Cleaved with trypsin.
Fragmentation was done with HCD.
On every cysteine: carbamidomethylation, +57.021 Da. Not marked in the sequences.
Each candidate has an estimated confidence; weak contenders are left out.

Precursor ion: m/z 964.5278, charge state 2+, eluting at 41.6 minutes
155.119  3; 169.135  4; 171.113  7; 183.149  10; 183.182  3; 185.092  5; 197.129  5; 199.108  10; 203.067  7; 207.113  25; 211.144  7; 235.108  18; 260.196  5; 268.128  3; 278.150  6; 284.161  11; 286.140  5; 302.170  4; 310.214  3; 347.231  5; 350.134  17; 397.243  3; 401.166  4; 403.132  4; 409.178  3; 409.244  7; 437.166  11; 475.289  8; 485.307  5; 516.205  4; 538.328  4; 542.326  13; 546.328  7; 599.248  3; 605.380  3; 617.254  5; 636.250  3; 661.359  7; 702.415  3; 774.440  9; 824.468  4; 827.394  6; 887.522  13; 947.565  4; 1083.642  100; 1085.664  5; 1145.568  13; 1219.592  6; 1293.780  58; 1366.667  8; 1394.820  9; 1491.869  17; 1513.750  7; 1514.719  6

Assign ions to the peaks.
260.196 [y2]; 347.231 [y3]; 475.289 [y4]; 546.328 [y5]; 661.359 [y6]; 774.440 [y7]; 887.522 [y8]; 1083.642 [y10]; 542.326 [y10^2]; 1293.780 [y12]; 1394.820 [y13]; 1491.869 [y14]; 235.108 [b2]; 350.134 [b3]; 437.166 [b4]; 516.205 [b5-H2O]; 617.254 [b6-H2O]; 827.394 [b8-H2O]; 207.113 [a2]; 169.135 [int PV-CO]; 171.113 [int PT-CO]; 183.149 [int PI-CO]; 185.092 [int SP]; 197.129 [int PV]; 199.108 [int PT]; 203.067 [int DS]; 211.144 [int PI]; 268.128 [int SPT-H2O]; 286.140 [int SPT]; 310.214 [int IPV]; 401.166 [int DSPT]; 409.244 [int PTPI]; 538.328 [int PVLLD]

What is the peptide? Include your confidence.
SFDSPTPIPVLLDAQSLK - 99%

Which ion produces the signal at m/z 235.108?
m/z 235.108 corresponds to b2, i.e. the first 2 residues (SF), charge 1+.